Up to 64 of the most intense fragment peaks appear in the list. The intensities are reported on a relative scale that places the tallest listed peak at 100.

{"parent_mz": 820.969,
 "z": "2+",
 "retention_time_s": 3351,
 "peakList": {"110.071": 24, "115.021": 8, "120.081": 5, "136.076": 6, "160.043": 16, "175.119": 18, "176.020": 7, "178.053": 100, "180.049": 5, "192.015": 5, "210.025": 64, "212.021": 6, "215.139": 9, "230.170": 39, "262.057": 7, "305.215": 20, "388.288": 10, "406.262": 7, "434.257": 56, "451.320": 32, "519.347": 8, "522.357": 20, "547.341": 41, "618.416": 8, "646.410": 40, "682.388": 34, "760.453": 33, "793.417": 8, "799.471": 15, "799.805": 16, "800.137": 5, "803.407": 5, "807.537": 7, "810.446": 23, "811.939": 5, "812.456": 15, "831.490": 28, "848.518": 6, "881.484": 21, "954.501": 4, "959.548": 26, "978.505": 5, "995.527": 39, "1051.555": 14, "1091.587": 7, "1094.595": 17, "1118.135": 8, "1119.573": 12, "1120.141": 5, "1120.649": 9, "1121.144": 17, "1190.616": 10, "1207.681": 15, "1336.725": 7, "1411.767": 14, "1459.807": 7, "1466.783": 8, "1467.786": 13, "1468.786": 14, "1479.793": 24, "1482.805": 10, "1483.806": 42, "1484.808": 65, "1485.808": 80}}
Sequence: [+304.2071]-ELVNAQC[+57.0215]AK[+304.2071] (confidence 0.99)
Formula: C58[13C]14H123N15[15N]4O21S
Theoretical neutral mass: 1639.9213 Da
Matched intensity: 42%
Cleavages seen: 8 of 8
Residues whose order the peaks leave open: none
Marked peaks: 305.215 is cleaved tag, 406.262 is a1+, 434.257 is b1+, 451.320 is y1+, 519.347 is a2+, 522.357 is y2+, 547.341 is b2+, 618.416 is a3+, 646.410 is b3+, 682.388 is y3+, 760.453 is b4+, 793.417 is y4-NH3+, 810.446 is y4+, 812.456 is prec-NH3++, 831.490 is b5+, 881.484 is y5+, 959.548 is b6+, 978.505 is y6-NH3+, 995.527 is y6+, 1091.587 is a7+, 1094.595 is y7+, 1119.573 is b7+, 1190.616 is b8+, 1207.681 is y8+

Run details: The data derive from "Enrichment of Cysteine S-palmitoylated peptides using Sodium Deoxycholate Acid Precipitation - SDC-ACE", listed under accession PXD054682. The study covers Acyrthosiphon pisum and Mus musculus. Conditions of this sample: material: tissue membrane protein fraction (pooled TMT mix of six tissues); tmt channels: kidney, heart, brain, liver, brown adipose tissue, white adipose tissue (2 replicates each), tissue mixture; extract: SDC-ACE enriched de-palmitoylated peptides; method: TMTpro labelling, high pH RP fractionation, Orbitrap Exploris 480, HCD; fraction: high pH fraction 05. Protease for the digest: trypsin. Precursor fragmentation: HCD.